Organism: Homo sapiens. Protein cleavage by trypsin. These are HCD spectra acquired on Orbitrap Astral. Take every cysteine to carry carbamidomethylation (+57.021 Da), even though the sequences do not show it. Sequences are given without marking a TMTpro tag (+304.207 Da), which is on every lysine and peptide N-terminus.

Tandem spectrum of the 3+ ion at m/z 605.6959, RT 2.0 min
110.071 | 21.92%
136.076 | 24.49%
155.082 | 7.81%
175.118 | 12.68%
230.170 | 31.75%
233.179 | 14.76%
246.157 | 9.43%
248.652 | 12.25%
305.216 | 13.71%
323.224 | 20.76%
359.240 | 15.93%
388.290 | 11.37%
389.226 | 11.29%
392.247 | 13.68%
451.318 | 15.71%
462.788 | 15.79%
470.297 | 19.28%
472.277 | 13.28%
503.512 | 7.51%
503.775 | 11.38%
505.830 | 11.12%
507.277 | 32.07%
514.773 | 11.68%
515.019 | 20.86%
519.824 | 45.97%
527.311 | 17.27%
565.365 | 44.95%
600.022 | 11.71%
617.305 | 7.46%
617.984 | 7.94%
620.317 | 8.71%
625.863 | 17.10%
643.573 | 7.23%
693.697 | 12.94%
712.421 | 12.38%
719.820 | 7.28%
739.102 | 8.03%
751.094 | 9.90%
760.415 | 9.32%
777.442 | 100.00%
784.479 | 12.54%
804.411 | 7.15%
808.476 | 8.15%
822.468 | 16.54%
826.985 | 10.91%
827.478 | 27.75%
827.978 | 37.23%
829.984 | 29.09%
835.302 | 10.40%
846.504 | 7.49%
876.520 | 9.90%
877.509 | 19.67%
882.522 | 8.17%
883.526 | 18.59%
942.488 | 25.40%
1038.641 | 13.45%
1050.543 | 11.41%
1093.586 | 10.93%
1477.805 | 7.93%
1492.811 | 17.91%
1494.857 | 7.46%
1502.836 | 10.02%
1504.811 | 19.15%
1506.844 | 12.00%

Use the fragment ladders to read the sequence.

Taking the precursor at m/z 605.6959 with its charge of 3+, we get a neutral mass of 1814.066 Da.

y ladder (C-terminus first), start = water + proton (19.018):
y1 451.318: +432.300 = K(+304.21)
y2 565.365: +114.047 = N
y4 777.442: +212.077 = possibly D + P
y5 876.520: +99.078 = V
MH+ exceeds the last y ion by 938.55, corresponding to a stretch of undetermined residues

The b ions, taken from the N-terminus, build up from a proton (1.007):
b1 392.247: +391.240 = S with the terminal +304.21
b2 507.277: +115.030 = D
b4 1038.641: +531.364 = possibly K(+304.21) + V

b 507.277 plus y 876.520 differs from the neutral mass plus two protons by 432.28 = K(+304.21)

These steps get as far as SDKV[212.077]NK, leaving the gaps open.

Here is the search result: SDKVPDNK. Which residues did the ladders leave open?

- PD: calculated 212.080, observed 212.077
Calculated mass 1814.072 Da; observed 1814.066 Da.

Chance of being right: 99%
Fragment annotation: 305.216 = whole tag; 389.226 = y4^2; 392.247 = b1; 451.318 = y1; 470.297 = b3^2; 507.277 = b2; 519.824 = b4^2; 565.365 = y2; 600.022 = precursor-17^3; 625.863 = b6^2; 712.421 = y7^2; 760.415 = y4-17; 777.442 = y4; 876.520 = y5; 1038.641 = b4